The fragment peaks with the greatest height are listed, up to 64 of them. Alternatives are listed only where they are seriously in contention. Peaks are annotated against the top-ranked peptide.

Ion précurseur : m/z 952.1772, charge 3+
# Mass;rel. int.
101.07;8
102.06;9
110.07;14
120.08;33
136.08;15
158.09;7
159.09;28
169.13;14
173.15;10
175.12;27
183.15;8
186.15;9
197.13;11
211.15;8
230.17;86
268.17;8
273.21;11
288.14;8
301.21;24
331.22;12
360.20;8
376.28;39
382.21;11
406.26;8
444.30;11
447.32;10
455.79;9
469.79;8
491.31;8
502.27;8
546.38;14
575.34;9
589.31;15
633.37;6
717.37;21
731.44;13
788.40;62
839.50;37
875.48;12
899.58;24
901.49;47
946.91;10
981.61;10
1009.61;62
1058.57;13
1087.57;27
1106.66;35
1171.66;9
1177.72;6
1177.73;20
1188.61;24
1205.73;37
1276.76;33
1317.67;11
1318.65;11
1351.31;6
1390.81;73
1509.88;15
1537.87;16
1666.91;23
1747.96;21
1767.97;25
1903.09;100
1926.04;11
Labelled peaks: y1 at 175.12, y4 at 360.20, y6 at 502.27, y7 at 589.31, y8 at 717.37, y9 at 788.40, y10 at 901.49, y11 at 1087.57, y12 at 1188.61, y13 at 1317.67, b5 at 839.50, b6++ at 469.79, b7 at 1009.61, b8 at 1106.66, b9 at 1205.73, b10 at 1276.76, b11 at 1390.81, b12 at 1537.87, b13 at 1666.91, b14 at 1767.97, y1-NH3 at 158.09, b14-H2O++ at 875.48, a7 at 981.61, a9 at 1177.73, a12 at 1509.88, internal PV-CO at 169.13, internal LP-CO at 183.15, internal PV at 197.13, internal LP at 211.15, internal VAP at 268.17, internal TW at 288.14, internal PVAN at 382.21, imm(Q) at 101.07, imm(E) at 102.06, imm(F) at 120.08, imm(W) at 159.09, cleaved tag at 230.17
Peptide call: [TMT6plex]-NRLPEVAPVANFETWLAQSAAGGAR
Match probability: 0.90
Competing matches: [TMT6plex]-NRLPEVAPVANFETWLAQAGTGGAR (0.10)
Formula: C124[13C]4H201N36[15N]O37
Backbone bonds with an ion: 17 of 24
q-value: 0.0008
Protein match: Ribosomal RNA small subunit methyltransferase E (H16_A3149, Q0K6Z7)
Protein positions: 146-170
Organism: Cupriavidus necator

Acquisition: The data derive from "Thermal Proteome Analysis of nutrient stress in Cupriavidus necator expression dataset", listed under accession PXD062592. Sampled organism(s): Cupriavidus necator H16. Sample details: strain: H16; material: cells. The digest was prepared with trypsin. Spectrometer: Q Exactive. These are deconvoluted peaks, so an ion of higher charge, the precursor included, can appear at its 1+ m/z.